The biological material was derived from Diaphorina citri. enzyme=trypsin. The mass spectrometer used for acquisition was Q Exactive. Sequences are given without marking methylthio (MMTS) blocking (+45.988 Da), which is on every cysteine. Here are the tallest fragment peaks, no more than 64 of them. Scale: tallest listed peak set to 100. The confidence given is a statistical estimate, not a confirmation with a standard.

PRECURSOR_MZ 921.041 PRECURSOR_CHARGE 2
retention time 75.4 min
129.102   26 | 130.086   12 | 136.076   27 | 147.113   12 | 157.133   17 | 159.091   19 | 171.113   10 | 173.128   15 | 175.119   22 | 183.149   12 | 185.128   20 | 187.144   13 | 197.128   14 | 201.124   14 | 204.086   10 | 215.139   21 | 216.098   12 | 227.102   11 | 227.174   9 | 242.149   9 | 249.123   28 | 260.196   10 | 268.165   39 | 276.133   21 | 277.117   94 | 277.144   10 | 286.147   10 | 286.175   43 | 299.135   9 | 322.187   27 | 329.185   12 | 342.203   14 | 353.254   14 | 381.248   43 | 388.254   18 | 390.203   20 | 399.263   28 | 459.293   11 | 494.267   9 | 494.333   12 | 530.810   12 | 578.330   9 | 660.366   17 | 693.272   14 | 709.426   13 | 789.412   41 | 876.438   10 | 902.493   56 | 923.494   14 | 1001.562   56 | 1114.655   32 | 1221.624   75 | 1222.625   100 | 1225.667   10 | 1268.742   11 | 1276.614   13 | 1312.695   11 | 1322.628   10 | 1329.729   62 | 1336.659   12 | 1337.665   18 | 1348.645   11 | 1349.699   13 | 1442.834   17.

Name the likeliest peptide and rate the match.
ALTILSQLVLENSAGALK (0.99)

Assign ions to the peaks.
129.102	y1-H2O
130.086	y1-NH3
147.113	y1
157.133	a2
173.128	internal LS-CO
185.128	b2
187.144	internal LT-CO
197.128	internal LT-H2O
201.124	internal LS
215.139	internal LT
216.098	internal SQ
227.174	internal IL
242.149	internal QL
260.196	y2
268.165	b3-H2O
286.175	b3
342.203	internal VLE
381.248	b4-H2O
388.254	y4
399.263	b4
459.293	y5
494.333	b5-H2O
660.366	y7
709.426	b7-H2O
789.412	y8
902.493	y9
1001.562	y10
1114.655	y11
1225.667	y12-NH3
1312.695	y13-NH3
1329.729	y13
1442.834	y14
Another precursor seems to contribute: FEILDPNSPYEIFVR [z=2] - y1 175.119, b2 277.117, b3 390.203, y7 923.494, y10 1221.624, y11 1336.659